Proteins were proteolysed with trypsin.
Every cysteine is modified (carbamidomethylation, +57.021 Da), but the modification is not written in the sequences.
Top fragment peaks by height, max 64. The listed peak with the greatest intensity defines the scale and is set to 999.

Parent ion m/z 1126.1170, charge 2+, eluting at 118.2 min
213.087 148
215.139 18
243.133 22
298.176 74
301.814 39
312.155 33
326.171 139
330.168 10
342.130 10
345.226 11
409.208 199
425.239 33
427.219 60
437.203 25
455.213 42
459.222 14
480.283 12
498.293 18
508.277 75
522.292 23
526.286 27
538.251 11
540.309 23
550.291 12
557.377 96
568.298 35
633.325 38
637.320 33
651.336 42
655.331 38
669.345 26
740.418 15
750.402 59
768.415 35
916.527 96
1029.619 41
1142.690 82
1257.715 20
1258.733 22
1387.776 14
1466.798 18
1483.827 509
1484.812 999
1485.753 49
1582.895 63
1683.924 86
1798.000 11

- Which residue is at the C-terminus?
  Arginine (R).

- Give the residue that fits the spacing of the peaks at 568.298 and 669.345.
  The distance between the peaks is 101.047, which fits the residue mass of threonine (T), 101.048.

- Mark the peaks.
  y3 345.226
y5 557.377
y8 916.527
y9 1029.619
y10 1142.690
y11 1257.715
y13 1483.827
y14 1582.895
y15 1683.924
b2 243.133
b4 455.213
b5 568.298
b6 669.345
b7 768.415
y13-NH3 1466.798
b4-H2O 437.203
b5-H2O 550.291
b6-H2O 651.336
b7-H2O 750.402
a2 215.139
a4 427.219
a7 740.418
internal TVP 298.176
internal DIT-H2O 312.155
internal LPD 326.171
internal DIT 330.168
internal PED 342.130
internal PDITV 526.286

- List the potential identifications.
  ELPDITVPEDILPFDLVVAR [secure, 99%]

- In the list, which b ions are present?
  b2, b4, b5, b6 and b7.